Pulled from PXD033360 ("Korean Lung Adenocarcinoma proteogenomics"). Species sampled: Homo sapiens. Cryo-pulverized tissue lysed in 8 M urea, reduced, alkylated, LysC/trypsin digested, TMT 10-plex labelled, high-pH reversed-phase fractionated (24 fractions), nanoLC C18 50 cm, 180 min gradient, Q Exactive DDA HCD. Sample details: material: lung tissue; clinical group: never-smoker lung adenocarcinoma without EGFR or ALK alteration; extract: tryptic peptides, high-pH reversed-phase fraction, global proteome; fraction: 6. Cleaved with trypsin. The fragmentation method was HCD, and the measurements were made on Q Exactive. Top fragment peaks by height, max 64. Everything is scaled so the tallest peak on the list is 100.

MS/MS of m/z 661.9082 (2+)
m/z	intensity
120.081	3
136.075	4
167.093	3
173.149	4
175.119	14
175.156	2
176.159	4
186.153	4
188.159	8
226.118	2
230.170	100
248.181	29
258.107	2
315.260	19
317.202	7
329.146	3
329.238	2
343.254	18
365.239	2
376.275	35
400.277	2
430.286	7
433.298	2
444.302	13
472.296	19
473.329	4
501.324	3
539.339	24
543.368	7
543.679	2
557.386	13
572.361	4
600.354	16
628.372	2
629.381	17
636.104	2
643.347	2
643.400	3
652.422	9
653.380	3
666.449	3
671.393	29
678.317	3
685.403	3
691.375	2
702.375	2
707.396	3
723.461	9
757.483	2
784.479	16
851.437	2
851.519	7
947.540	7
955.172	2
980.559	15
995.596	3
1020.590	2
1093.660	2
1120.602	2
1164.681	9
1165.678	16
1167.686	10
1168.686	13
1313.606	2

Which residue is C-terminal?
Lysine, i.e. K.

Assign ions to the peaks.
- 230.17: tag ion
- 376.28: y1
- 671.39: b4
- 539.34: y2
- 315.26: a1
- 472.30: b2
- 343.25: b1
- 600.35: b3
- 784.48: b5
- 980.56: y6
- 444.30: a2
- 652.42: y3
- 723.46: y4
- 851.52: y5
- 947.54: b6
- 572.36: a3
- 136.08: immonium Y
- 643.40: a4
- 653.38: b4-H2O
- 329.15: internal EQA
- 258.11: internal EQ

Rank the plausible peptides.
[TMT6plex]-IEQAIYK[TMT6plex]
How sure: 0.99

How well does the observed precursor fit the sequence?
From the calculated m/z, 661.9078, an error of +0.5 ppm follows.

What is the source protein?
Schlafen family member 11 (SLFN11, Q7Z7L1), residues 274 to 280.